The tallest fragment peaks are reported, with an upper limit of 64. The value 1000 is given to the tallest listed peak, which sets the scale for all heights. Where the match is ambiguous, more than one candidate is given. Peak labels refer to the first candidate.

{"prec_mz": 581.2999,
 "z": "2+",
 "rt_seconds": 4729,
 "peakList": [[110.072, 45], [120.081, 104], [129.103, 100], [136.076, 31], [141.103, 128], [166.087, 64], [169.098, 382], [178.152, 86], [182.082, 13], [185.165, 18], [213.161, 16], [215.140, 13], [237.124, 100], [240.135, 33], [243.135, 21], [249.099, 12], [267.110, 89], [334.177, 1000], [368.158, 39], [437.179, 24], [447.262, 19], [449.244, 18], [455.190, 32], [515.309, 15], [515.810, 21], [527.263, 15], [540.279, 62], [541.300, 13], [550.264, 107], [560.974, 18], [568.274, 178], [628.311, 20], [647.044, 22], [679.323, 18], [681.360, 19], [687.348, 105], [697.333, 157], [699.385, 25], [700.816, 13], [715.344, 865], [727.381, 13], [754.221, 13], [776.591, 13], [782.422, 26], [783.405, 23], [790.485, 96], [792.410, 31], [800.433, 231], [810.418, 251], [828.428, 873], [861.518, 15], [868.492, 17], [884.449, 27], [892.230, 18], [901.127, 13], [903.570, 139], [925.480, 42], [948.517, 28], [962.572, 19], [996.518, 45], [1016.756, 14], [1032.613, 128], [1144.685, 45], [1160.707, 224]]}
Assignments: 166.09 -> y1 +F, 237.12 -> y2 +A, 334.18 -> y3 +P, 447.26 -> y4 +I, 267.11 -> b2 +HE, 368.16 -> b3 +T, 455.19 -> b4 +S, 568.27 -> b5 +I, 715.34 -> b6 +F, 828.43 -> b7 +I, 925.48 -> b8 +P, 996.52 -> b9 +A, 249.10 -> b2-H2O, 437.18 -> b4-H2O, 550.26 -> b5-H2O, 697.33 -> b6-H2O, 810.42 -> b7-H2O, 540.28 -> a5, 687.35 -> a6, 800.43 -> a7, 141.10 -> int(PA-CO), 169.10 -> int(PA), 449.24 -> int(TSIF), 110.07 -> immonium H, 120.08 -> immonium F
Call: HETSIFIPAF
Confidence: confident
Mods: none | Molecular formula: C56H80N12O15 | Monoisotopic mass: 1160.5866 Da | Mass error: -1.2 ppm | Intensity explained: 78% | Bond coverage: 8 of 9 | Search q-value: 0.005 | Protein match: Ras association domain-containing protein 6 (RASSF6, Q6ZTQ3) | Precursor neutral mass: 1160.585 Da

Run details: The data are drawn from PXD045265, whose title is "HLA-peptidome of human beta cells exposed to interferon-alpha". Sample species: Homo sapiens. The sample: strain: ECN90 beta-cell line; material: pancreatic beta cells; treatment: interferon-alpha; fraction: even HPLC fractions pool. Measurement was carried out with no protease digestion. For these measurements the instrument was Q Exactive HF.